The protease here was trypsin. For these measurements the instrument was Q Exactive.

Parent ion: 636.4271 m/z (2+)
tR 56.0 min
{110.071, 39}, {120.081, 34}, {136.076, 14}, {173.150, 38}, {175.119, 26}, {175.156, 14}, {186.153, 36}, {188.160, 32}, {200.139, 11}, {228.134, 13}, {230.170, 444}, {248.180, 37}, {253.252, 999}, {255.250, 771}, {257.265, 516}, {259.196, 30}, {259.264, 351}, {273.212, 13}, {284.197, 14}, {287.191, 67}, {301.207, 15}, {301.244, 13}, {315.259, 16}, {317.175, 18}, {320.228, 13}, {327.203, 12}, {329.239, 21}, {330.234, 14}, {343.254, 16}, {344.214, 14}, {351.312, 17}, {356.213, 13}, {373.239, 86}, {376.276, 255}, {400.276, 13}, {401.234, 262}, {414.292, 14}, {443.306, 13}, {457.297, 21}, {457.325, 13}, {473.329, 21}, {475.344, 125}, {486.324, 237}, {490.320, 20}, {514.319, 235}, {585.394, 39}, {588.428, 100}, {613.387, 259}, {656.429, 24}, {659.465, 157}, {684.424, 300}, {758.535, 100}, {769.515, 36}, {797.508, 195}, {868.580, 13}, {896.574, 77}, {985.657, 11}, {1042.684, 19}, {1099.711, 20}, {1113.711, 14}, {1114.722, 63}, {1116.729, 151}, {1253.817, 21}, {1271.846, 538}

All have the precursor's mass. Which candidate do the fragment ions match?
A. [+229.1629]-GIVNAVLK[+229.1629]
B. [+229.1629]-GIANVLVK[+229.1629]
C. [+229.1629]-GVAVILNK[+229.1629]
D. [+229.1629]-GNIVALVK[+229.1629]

D
Totals of matched b and y ions: 10 for A, 9 for B, 6 for C and 14 for D.

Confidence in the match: confident, 99%
Peaks accounted for:
ion	m/z
p	1271.85
cleaved tag	230.17
b5	684.42
b2	401.23
b4	613.39
y1	376.28
a3	486.32
b3	514.32
b6	797.51
y4	659.47
y2	475.34
y5	758.54
y3	588.43
a2	373.24
b7	896.57
b1	287.19
a4	585.39
a6	769.52
a1	259.20
a5	656.43
int IVA	284.20
y4(2+)	330.23
a7	868.58
int NIV	327.20
y7	985.66